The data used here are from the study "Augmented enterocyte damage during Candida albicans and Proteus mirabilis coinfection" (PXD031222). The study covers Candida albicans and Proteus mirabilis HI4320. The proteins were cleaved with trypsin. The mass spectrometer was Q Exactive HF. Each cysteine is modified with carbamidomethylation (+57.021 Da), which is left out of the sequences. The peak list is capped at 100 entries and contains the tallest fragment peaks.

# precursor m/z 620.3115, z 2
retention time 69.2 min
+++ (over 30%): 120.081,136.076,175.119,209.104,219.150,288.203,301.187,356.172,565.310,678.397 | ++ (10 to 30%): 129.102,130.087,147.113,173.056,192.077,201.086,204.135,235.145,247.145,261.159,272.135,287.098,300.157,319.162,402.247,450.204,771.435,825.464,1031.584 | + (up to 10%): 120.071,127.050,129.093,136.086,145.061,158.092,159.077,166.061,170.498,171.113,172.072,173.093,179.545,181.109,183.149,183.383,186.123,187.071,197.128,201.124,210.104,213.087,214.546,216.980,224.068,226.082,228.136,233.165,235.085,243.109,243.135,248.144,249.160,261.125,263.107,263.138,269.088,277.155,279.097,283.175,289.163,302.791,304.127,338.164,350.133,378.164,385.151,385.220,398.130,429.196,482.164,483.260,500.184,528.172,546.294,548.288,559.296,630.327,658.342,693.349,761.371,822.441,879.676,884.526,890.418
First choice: DGNQFIYINR
Estimated probability: 99%
Error: +3.3 ppm; Intensity explained: 36%; Cleavages seen: 8 of 9; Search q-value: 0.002; Protein match: Permease (PMI3466, B4F2N3); Protein's organism: Proteus mirabilis; Neutral mass: 1238.608 Da; Order not shown by the fragments: D1-G2
Fragment assignments: 120.08: imm F, 136.08: imm Y, 565.31: y4, 175.12: y1, 678.40: y5, 825.46: y6, 272.14: y2-NH3, 402.25: y3, 287.10: b3, 173.06: b2, 158.09: y1-NH3, 269.09: b3-H2O, 145.06: a2, 289.16: y2, 548.29: y4-NH3, 398.13: b4-NH3, 385.22: y3-NH3